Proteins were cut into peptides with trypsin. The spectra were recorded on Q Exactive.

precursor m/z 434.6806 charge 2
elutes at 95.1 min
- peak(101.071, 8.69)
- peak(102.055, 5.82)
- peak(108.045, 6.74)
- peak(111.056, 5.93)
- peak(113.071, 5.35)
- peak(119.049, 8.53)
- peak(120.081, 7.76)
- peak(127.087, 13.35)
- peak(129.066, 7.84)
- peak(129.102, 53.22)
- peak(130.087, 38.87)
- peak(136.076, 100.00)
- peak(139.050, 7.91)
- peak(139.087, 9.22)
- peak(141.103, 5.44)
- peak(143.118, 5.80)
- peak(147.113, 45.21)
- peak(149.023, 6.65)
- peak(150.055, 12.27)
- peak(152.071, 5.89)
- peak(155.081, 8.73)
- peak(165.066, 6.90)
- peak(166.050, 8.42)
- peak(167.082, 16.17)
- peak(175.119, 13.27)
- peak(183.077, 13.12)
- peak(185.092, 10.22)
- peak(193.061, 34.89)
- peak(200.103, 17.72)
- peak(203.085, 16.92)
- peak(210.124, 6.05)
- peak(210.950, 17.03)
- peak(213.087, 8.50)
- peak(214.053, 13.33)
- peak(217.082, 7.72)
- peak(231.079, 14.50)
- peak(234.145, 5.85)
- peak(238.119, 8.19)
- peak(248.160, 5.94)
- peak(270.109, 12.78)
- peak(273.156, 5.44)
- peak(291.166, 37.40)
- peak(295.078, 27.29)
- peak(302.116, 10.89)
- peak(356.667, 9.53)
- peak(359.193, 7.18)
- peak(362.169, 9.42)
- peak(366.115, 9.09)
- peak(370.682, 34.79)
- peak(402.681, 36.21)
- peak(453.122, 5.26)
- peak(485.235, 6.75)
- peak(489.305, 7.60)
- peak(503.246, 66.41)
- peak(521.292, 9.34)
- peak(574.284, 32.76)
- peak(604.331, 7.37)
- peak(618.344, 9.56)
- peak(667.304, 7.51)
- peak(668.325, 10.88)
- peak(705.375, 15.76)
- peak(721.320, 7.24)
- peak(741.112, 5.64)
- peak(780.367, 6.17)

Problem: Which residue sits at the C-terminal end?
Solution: Residue: lysine (K).

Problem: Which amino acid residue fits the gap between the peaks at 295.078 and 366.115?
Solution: Spacing 71.037 -> alanine (A), residue mass 71.037.

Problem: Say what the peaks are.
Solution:
  129.102 y1-H2O+
  130.087 y1-NH3+
  147.113 y1+
  231.079 b2-CH4SO+
  234.145 y2+
  270.109 PDG internal
  273.156 y3-H2O+
  291.166 y3+
  295.078 b2+
  302.116 b3-CH4SO+
  366.115 b3+
  402.681 precursor-CH4SO++
  485.235 y5-H2O+
  503.246 y5+
  574.284 y6+
  721.320 y7+

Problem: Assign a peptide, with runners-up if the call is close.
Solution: M(ox)M(ox)APDGSK
Estimated confidence: very strong, 99%

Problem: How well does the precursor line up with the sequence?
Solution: The error is 0.0 ppm relative to the theoretical m/z of 434.6806.